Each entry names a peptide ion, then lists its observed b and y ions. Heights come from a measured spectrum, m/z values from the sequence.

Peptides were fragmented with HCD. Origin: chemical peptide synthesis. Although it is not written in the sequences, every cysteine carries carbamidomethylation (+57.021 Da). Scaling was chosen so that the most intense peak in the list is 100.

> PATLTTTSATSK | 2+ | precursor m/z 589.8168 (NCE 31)
147.113(13) [y1]
169.097(100) [b2]
234.145(12) [y2]
270.145(65) [b3]
335.193(14) [y3]
348.182(1) [y7^2]
383.229(14) [b4]
398.706(1) [y8^2]
406.230(10) [y4]
484.277(6) [b5]
493.262(12) [y5]
541.290(2) [y11^2]
594.309(14) [y6]
686.372(1) [b7]
695.357(29) [y7]
796.405(83) [y8]
844.441(1) [b9]
909.489(39) [y9]
945.489(2) [b10]
1010.536(67) [y10]
1081.573(35) [y11]

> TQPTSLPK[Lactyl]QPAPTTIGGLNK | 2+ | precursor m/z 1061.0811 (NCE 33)
147.113(10) [y1]
230.114(44) [b2]
261.156(11) [y2]
327.166(4) [b3]
428.214(5) [b4]
431.261(10) [y4]
488.283(34) [y5]
515.246(6) [b5]
601.367(11) [y6]
611.327(10) [b11^2]
628.330(10) [b6]
702.414(7) [y7]
747.420(8) [y14^2]
900.515(62) [y9]
971.552(6) [y10]
1053.557(3) [b9]
1068.605(100) [y11]
1196.663(7) [y12]
1396.779(5) [y13]
1493.832(52) [y14]

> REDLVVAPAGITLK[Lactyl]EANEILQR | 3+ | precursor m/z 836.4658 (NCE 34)
175.119(29) [y1]
286.151(8) [b2]
303.178(29) [y2]
356.703(4) [b6^2]
392.222(8) [b7^2]
401.178(11) [b3]
416.262(36) [y3]
422.238(16) [y7^2]
440.748(3) [b8^2]
476.267(2) [b9^2]
504.777(7) [b10^2]
514.262(7) [b4]
529.346(24) [y4]
561.319(2) [b11^2]
586.817(4) [y9^2]
611.843(11) [b12^2]
613.330(22) [b5]
658.388(14) [y5]
712.399(51) [b6]
772.431(31) [y6]
783.436(100) [b7]
843.468(61) [y7]
862.981(1) [y15^2]
951.526(16) [b9]
972.511(90) [y8]
990.026(2) [b18^2]
1008.547(58) [b10]
1121.631(22) [b11]
1172.627(71) [y9]
1222.679(16) [b12]
1285.711(28) [y10]
1335.763(19) [b13]
1386.759(30) [y11]
1499.843(1) [y12]
1535.879(5) [b14]
1556.864(4) [y13]
1664.922(2) [b15]
1724.954(2) [y15]

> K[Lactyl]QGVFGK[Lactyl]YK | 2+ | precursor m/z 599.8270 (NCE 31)
147.113(27) [y1]
284.160(5) [y4^2]
310.176(16) [y2]
329.182(48) [b2]
386.203(49) [b3]
435.740(1) [y7^2]
485.272(10) [b4]
499.769(3) [y8^2]
510.292(16) [y3]
567.314(25) [y4]
632.340(34) [b5]
714.382(33) [y5]
870.472(100) [y7]
889.478(1) [b7]
998.531(19) [y8]
1052.541(1) [b8]

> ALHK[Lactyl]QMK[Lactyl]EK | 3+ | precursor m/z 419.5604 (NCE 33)
147.113(71) [y1]
185.128(47) [b2]
276.155(46) [y2]
322.187(59) [b3]
325.685(9) [b5^2]
476.271(100) [y3]
522.303(30) [b4]
536.776(47) [y7^2]
607.312(56) [y4]
650.362(26) [b5]
735.371(13) [y5]
781.403(12) [b6]
935.487(45) [y6]

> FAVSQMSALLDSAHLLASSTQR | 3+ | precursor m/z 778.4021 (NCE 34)
175.119(45) [y1]
219.113(100) [b2]
303.178(4) [y2]
318.181(13) [b3]
405.213(7) [b4]
491.257(13) [y4]
506.780(7) [y9^2]
578.289(25) [y5]
643.328(8) [y12^2]
649.326(37) [y6]
699.870(25) [y13^2]
756.412(17) [y14^2]
762.410(53) [y7]
791.931(20) [y15^2]
835.447(28) [y16^2]
875.495(52) [y8]
900.967(31) [y17^2]
935.466(7) [b9]
964.997(10) [y18^2]
965.491(9) [b19^2]
1008.513(21) [y19^2]
1012.553(47) [y9]
1083.591(20) [y10]
1093.565(32) [y21^2]
1170.623(40) [y11]
1250.609(6) [b12]
1285.650(59) [y12]
1398.734(35) [y13]
1511.818(16) [y14]
1582.855(6) [y15]
1669.887(8) [y16]

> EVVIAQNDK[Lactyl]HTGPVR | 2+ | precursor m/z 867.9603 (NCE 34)
175.119(22) [y1]
229.118(96) [b2]
328.187(71) [b3]
371.240(10) [y3]
428.262(30) [y4]
441.271(14) [b4]
512.308(4) [b5]
529.309(31) [y5]
548.281(5) [y9^2]
603.809(9) [b10^2]
612.310(3) [y10^2]
647.829(20) [y11^2]
666.368(26) [y6]
704.371(12) [y12^2]
753.905(10) [y13^2]
754.409(10) [b7]
803.439(2) [y14^2]
866.484(38) [y7]
981.511(18) [y8]
1095.554(46) [y9]
1206.611(22) [b10]
1223.613(50) [y10]
1294.650(100) [y11]
1407.734(35) [y12]
1506.802(9) [y13]
1560.802(2) [b14]

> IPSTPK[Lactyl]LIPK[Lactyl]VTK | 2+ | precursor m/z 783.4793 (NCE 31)
147.113(28) [y1]
211.144(30) [b2]
248.160(24) [y2]
298.176(36) [b3]
347.229(8) [y3]
399.224(24) [b4]
496.277(1) [b5]
535.845(1) [y8^2]
547.345(2) [y4]
584.371(92) [y9^2]
634.895(25) [y10^2]
644.398(100) [y5]
696.393(15) [b6]
710.427(1) [b12^2]
726.937(23) [y12^2]
757.482(25) [y6]
809.477(19) [b7]
870.566(22) [y7]
922.561(12) [b8]
1070.682(4) [y8]
1167.735(67) [y9]
1268.782(11) [y10]
1355.814(8) [y11]
1452.867(5) [y12]

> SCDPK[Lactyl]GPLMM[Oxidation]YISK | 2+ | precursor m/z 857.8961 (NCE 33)
147.113(12) [y1]
234.145(41) [y2]
347.229(13) [y3]
499.756(3) [y8^2]
510.292(17) [y4]
628.325(5) [y10^2]
657.328(18) [y5]
676.851(72) [y11^2]
717.287(10) [b6]
734.365(2) [y12^2]
788.368(16) [y6]
901.452(3) [y7]
998.505(41) [y8]
1055.526(100) [y9]
1255.642(16) [y10]
1352.695(39) [y11]
1467.722(8) [y12]